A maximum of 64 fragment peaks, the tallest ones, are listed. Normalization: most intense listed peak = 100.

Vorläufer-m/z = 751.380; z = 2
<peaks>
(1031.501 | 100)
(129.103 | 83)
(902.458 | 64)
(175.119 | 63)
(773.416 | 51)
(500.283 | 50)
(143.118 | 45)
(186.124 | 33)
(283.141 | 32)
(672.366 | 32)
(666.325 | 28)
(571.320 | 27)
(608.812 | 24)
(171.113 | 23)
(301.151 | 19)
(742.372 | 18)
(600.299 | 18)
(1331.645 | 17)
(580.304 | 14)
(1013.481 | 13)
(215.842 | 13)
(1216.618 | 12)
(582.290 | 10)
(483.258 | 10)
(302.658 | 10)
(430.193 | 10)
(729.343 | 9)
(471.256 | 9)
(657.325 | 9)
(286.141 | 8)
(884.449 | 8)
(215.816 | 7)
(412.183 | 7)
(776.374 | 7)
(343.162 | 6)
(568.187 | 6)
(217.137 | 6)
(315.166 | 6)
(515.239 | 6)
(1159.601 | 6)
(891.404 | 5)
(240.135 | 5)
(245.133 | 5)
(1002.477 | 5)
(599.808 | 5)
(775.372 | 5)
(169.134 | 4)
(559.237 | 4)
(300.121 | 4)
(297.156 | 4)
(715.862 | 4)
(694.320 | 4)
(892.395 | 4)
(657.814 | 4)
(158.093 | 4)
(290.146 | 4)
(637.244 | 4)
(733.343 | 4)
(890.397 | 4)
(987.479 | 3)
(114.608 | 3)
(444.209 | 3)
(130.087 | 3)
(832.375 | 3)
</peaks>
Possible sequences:
* AVDGKEETTAPIDR: confident, 99%
Modified residues: none
Explained intensity: 76%
Bonds covered: 12 of 13
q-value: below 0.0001
From protein: protein-serine/threonine phosphatase (EmuJ_001151300, A0A068YFZ7)
Peak labels:
<peaks>
(1031.501 | 100) y9
(129.103 | 83) unknown
(902.458 | 64) y8
(175.119 | 63) y1
(773.416 | 51) y7
(500.283 | 50) y4
(143.118 | 45) a2
(186.124 | 33) int GK
(283.141 | 32) unknown
(672.366 | 32) y6
(666.325 | 28) y12^2+
(571.320 | 27) y5
(608.812 | 24) y11^2+
(171.113 | 23) b2
(301.151 | 19) int DGK
(742.372 | 18) p-H2O^2+
(600.299 | 18) b6
(1331.645 | 17) y12
(580.304 | 14) y10^2+
(1013.481 | 13) y9-H2O
(215.842 | 13) unknown
(1216.618 | 12) y11
(582.290 | 10) b6-H2O
(483.258 | 10) y4-NH3
(302.658 | 10) unknown
(430.193 | 10) int DGKE
(729.343 | 9) b7
(471.256 | 9) b5
(657.325 | 9) y12-H2O^2+
(286.141 | 8) b3
(884.449 | 8) y8-H2O
(215.816 | 7) unknown
(412.183 | 7) unknown
(776.374 | 7) unknown
(343.162 | 6) b4
(568.187 | 6) unknown
(217.137 | 6) unknown
(315.166 | 6) a4
(515.239 | 6) unknown
(1159.601 | 6) y10
(891.404 | 5) unknown
(240.135 | 5) unknown
(245.133 | 5) unknown
(1002.477 | 5) b10
(599.808 | 5) y11-H2O^2+
(775.372 | 5) unknown
(169.134 | 4) unknown
(559.237 | 4) unknown
(300.121 | 4) unknown
(297.156 | 4) unknown
(715.862 | 4) y13^2+
(694.320 | 4) unknown
(892.395 | 4) unknown
(657.814 | 4) y12-NH3^2+
(158.093 | 4) y1-NH3
(290.146 | 4) y2
(637.244 | 4) unknown
(733.343 | 4) unknown
(890.397 | 4) unknown
(987.479 | 3) unknown
(114.608 | 3) unknown
(444.209 | 3) int GKEE
(130.087 | 3) unknown
(832.375 | 3) unknown
</peaks>

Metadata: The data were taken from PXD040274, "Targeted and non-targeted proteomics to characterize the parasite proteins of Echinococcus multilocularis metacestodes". This sample is of Echinococcus multilocularis origin. Recorded for this sample: material: metacestode vesicle tissue; method: nanoLC C18, Q Exactive, data-dependent label-free. For digestion, trypsin was used. The experiment used HCD for fragmentation.